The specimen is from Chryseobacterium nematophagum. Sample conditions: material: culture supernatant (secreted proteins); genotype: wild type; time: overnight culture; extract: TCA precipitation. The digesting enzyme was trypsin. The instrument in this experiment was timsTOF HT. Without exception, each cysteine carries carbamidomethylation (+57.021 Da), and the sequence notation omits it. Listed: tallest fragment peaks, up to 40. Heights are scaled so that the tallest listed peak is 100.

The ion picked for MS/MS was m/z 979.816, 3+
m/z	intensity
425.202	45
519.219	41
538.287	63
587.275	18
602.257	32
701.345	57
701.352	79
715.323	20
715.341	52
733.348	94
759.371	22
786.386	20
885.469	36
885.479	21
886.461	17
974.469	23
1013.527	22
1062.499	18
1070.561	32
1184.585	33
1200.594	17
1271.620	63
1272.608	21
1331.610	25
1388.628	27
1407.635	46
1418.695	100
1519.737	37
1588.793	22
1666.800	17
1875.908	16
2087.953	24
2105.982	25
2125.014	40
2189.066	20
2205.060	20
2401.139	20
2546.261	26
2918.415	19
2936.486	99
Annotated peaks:
mz,ion
425.202,y3
538.287,y4
701.352,y5
885.469,y7
1013.527,y8
1070.561,y9
1184.585,y10
1271.620,y11
1418.695,y12
1588.793,y14
1875.908,y17
2205.060,y20
519.219,b5
733.348,b7
1062.499,b10
1519.737,b15
1666.800,b16
701.345,y12-17^2+
786.386,y14-17^2+
602.257,b6-18
715.341,b7-18
1331.610,b13-18
1388.628,b14-18
2105.982,b21-18
Candidate: EAGNFTISLEGTEGLFSNGQAIYLYDK
Estimated confidence: confident
Modified residues: none
Chemical formula: C132H197N31O45
Theoretical neutral mass: 2936.4080 Da
Explained intensity: 68%
Bonds covered: 13 of 26
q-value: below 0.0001
Protein: T9SS C-terminal target domain-containing protein (D1632_04965, A0A3M7LFJ5)
Position in protein: 664-690
Taxon: Chryseobacterium nematophagum
Neutral mass: 2936.426 Da
Stretches of unproven order: E1-F5, T6-I7, S8-E10, G11-E13, G14-L15, A21-I22, Y25-K27